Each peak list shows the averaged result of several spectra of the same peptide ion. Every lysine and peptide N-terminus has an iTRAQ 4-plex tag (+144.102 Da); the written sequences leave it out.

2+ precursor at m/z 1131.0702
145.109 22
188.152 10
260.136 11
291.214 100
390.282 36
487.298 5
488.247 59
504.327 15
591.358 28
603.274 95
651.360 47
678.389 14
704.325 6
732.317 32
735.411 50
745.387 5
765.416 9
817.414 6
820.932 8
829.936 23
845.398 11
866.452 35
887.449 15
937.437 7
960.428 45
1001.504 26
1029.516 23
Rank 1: DLDDELDKYMGSSNVK
ID confidence: near certain, 99%
Other possibilities: nothing close
Formula: C88[13C]9H157N22[15N]3O34S; Calculated mass: 2260.1258 Da; Bond coverage: 14 of 15; Residues whose order the peaks leave open: L2-D3
Ion assignments: 291.21 (y1+) | 603.27 (b4+) | 488.25 (b3+) | 735.41 (y6+) | 651.36 (y9++) | 960.43 (b7+) | 390.28 (y2+) | 866.45 (y7+) | 732.32 (b5+) | 591.36 (y4+) | 1001.50 (y15++) | 1029.52 (y8+) | 829.94 (y12++) | 145.11 (intact tag) | 504.33 (y3+) | 887.45 (y13++) | 678.39 (y5+) | 260.14 (b1+) | 845.40 (b6+) | 765.42 (y11++) | 820.93 (y12-H2O++) | 817.41 (a6+) | 704.33 (a5+) | 487.30 (y3-NH3+)

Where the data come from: Species of origin: Plasmodium falciparum. Fragmented using HCD.